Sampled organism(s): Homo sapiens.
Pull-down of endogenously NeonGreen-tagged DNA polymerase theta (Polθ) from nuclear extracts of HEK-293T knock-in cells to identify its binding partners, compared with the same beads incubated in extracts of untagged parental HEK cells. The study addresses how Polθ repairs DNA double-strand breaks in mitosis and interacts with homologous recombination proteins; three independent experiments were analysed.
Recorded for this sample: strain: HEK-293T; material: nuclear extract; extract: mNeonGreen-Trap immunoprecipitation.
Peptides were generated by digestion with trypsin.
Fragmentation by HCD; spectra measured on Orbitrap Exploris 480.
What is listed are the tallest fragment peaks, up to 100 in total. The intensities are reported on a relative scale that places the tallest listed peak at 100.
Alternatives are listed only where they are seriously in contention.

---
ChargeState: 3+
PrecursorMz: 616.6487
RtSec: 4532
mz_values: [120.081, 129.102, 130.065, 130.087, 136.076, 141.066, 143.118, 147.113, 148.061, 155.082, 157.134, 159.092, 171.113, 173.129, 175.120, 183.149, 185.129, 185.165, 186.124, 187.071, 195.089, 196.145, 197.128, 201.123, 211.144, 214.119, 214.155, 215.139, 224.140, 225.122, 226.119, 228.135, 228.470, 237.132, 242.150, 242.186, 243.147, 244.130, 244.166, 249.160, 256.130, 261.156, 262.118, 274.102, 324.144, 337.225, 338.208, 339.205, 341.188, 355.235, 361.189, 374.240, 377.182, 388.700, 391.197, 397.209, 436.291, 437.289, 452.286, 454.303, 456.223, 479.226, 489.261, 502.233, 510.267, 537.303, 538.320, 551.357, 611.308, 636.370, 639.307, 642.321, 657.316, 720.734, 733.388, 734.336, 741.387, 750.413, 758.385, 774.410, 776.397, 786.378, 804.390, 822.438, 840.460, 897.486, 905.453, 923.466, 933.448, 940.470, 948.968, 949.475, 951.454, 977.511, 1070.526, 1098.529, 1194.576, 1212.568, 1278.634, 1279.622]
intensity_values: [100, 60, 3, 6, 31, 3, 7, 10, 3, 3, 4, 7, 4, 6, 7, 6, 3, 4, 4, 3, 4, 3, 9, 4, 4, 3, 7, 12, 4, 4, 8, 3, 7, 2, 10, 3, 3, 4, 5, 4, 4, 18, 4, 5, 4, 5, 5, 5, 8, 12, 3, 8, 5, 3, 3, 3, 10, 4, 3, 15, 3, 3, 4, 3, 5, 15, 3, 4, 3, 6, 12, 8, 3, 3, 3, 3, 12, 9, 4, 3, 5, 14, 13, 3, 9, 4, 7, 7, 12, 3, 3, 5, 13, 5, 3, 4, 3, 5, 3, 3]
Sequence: ELEREFFFNVYINK
Confidence in the match: firm, 99%
Could also be: none
Modifications: none
Elemental formula: C88H126N20O24
Theoretical neutral mass: 1846.9254 Da
Error: -0.6 ppm
Intensity explained: 57%
Measured neutral mass: 1846.924 Da
What each peak is: imm(F) = 120.08, y1-H2O = 129.10, y1-NH3 = 130.09, imm(Y) = 136.08, y1 = 147.11, int NV-CO = 186.12, int NV = 214.12, a2 = 215.14, b2-H2O = 225.12, int IN = 228.14, y2-H2O = 243.15, y2-NH3 = 244.13, b4-NH3^2 = 256.13, y2 = 261.16, int FN = 262.12, int FNV = 361.19, y3 = 374.24, int NVY = 377.18, int YIN = 391.20, b4-H2O = 510.27, y4 = 537.30, y5 = 636.37, b5-H2O = 639.31, b5 = 657.32, y6-NH3 = 733.39, y6 = 750.41, a6 = 776.40, b6-H2O = 786.38, b6 = 804.39, y7 = 897.49, a7 = 923.47, b7-H2O = 933.45, b7 = 951.45, a8 = 1070.53, b8 = 1098.53, b9 = 1212.57